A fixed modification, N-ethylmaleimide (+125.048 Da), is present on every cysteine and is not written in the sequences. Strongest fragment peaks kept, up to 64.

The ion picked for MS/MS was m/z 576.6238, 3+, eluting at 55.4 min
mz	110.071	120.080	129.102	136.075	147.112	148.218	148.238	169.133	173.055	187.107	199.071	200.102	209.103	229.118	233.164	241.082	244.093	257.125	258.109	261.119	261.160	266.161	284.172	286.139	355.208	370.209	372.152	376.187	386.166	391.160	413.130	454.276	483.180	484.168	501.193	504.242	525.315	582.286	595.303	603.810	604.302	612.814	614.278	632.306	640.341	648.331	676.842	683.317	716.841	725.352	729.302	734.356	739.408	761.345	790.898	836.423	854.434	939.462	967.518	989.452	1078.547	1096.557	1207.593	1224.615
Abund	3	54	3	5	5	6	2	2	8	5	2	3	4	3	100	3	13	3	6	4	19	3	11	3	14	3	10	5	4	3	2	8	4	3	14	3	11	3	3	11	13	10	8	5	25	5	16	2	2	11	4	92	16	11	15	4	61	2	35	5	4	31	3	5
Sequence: FIDGAQEIDVDAVAHK [confident]
Calculated monoisotopic mass: 1726.8526 Da
Measured neutral mass: 1726.850 Da
Fragment annotation: 233.164: a2+ | 734.356: y14++ | 854.434: y8+ | 120.080: F immonium | 967.518: y9+ | 1096.557: y10+ | 640.341: y6+ | 261.160: b2+ | 739.408: y7+ | 676.842: y13++ | 790.898: y15++ | 355.208: y3+ | 244.093: internal DGA | 604.302: y11-NH3++ | 761.345: b7+ | 725.352: y14-H2O++ | 525.315: y5+ | 284.172: y2+ | 603.810: y11-H2O++ | 612.814: y11++ | 372.152: internal DGAQ | 173.055: internal DG | 454.276: y4+ | 258.109: internal QE | 147.112: y1+ | 989.452: b9+ | 376.187: b3+ | 1224.615: y11+ | 648.331: y12++ | 632.306: b6+ | 1078.547: y10-H2O+ | 209.103: internal AH | 836.423: y8-H2O+ | 386.166: internal GAQE | 110.071: H immonium | 504.242: b5+ | 200.102: internal AQ | 229.118: internal ID | 266.161: y2-H2O+ | 1207.593: y11-NH3+ | 370.209: y7++ | 286.139: internal IDG | 129.102: y1-H2O+ | 257.125: internal GAQ

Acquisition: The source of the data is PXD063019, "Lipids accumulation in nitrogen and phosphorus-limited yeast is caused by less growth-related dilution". The study's record names Yarrowia lipolytica and Rhodotorula toruloides. Cleavage enzyme: trypsin. Fragmentation was done with HCD.